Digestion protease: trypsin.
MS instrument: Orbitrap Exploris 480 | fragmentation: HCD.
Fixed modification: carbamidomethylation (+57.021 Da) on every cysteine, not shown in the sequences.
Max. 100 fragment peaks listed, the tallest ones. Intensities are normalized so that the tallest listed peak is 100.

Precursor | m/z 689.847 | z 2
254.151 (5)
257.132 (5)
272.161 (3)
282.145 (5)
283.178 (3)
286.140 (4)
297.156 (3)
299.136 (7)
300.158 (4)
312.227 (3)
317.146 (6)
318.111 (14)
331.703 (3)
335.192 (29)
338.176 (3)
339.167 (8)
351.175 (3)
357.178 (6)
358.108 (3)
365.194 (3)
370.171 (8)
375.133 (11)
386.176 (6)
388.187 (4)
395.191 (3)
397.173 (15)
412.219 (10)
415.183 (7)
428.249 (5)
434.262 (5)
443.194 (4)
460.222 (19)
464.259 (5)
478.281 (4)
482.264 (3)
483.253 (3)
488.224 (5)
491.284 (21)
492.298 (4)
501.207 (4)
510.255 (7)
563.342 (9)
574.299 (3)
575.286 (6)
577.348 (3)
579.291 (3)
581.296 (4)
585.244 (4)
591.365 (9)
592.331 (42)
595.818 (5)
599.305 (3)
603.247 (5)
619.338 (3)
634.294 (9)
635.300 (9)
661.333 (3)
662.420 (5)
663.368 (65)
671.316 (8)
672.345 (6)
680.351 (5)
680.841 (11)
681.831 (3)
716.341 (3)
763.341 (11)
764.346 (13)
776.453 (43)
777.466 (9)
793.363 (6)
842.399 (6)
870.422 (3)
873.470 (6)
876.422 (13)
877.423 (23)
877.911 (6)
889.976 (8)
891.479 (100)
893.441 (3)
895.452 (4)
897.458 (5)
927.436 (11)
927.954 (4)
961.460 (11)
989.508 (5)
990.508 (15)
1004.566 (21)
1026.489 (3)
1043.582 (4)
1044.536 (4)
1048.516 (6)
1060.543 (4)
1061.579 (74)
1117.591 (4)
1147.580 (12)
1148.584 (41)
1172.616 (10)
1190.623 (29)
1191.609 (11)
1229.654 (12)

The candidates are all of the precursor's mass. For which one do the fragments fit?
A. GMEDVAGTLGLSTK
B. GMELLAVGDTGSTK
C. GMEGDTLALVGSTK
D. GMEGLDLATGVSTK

D. Matched b and y ions: 8 for A, 6 for B, 9 for C and 16 for D.

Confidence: 0.99
Assignments:
- 335.192: y3
- 434.262: y4
- 491.284: y5
- 592.331: y6
- 663.368: y7
- 776.453: y8
- 891.479: y9
- 1004.566: y10
- 1061.579: y11
- 1190.623: y12
- 595.818: y12^2+
- 661.333: y13^2+
- 318.111: b3
- 375.133: b4
- 488.224: b5
- 603.247: b6
- 873.470: y9-18
- 1043.582: y11-18
- 1172.616: y12-18
- 927.436: b10-18
- 1026.489: b11-18
- 460.222: a5
- 680.841: p-18^2+
- 282.145: internal EGL-18
- 286.140: internal GLD
- 300.158: internal EGL
- 415.183: internal EGLD